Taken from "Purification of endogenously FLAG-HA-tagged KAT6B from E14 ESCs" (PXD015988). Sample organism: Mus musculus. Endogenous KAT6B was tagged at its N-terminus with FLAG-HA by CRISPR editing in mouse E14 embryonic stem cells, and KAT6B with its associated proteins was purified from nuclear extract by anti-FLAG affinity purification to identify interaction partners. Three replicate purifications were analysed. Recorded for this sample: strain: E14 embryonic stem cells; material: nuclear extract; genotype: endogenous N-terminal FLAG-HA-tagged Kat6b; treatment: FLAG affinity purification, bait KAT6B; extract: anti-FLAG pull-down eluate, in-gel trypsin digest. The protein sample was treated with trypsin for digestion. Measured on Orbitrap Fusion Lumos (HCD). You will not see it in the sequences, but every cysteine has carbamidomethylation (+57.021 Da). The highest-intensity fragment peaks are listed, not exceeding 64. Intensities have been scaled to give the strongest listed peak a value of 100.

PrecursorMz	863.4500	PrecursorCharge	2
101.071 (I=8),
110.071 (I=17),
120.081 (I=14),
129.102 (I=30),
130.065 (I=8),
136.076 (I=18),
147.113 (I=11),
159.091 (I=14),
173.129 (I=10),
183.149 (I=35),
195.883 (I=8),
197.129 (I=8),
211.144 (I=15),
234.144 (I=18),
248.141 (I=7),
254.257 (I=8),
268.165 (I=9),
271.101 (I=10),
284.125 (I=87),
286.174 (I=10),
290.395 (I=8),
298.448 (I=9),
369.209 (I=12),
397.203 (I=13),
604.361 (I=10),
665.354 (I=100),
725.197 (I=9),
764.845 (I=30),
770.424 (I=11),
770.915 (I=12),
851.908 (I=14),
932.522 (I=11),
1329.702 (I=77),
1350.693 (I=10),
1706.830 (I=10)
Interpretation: DAPLPDGQSLQGTLVSK
Probability: 90%
Elemental formula: C74H124N20O27 | Mass error: -5.2 ppm | Share of listed intensity explained: 61% | Protein match: Mediator of RNA polymerase II transcription subunit 1 (Med1, Q925J9) | Protein positions: 379-395 | Measured neutral mass: 1724.885 Da | Order taken from the database: D1-A2, P5-Q11, G12-V15
Fragment ions:
101.071 (I=8) [imm(Q)],
110.071 (I=17) [unknown],
120.081 (I=14) [unknown],
129.102 (I=30) [y1-H2O],
130.065 (I=8) [unknown],
136.076 (I=18) [unknown],
147.113 (I=11) [y1],
159.091 (I=14) [unknown],
173.129 (I=10) [unknown],
183.149 (I=35) [int(PL-CO)],
195.883 (I=8) [unknown],
197.129 (I=8) [unknown],
211.144 (I=15) [int(PL)],
234.144 (I=18) [y2],
248.141 (I=7) [unknown],
254.257 (I=8) [unknown],
268.165 (I=9) [unknown],
271.101 (I=10) [unknown],
284.125 (I=87) [b3],
286.174 (I=10) [unknown],
290.395 (I=8) [unknown],
298.448 (I=9) [unknown],
369.209 (I=12) [unknown],
397.203 (I=13) [b4],
604.361 (I=10) [y6],
665.354 (I=100) [y13²⁺],
725.197 (I=9) [unknown],
764.845 (I=30) [unknown],
770.424 (I=11) [y15²⁺],
770.915 (I=12) [unknown],
851.908 (I=14) [unknown],
932.522 (I=11) [unknown],
1329.702 (I=77) [y13],
1350.693 (I=10) [unknown],
1706.830 (I=10) [unknown]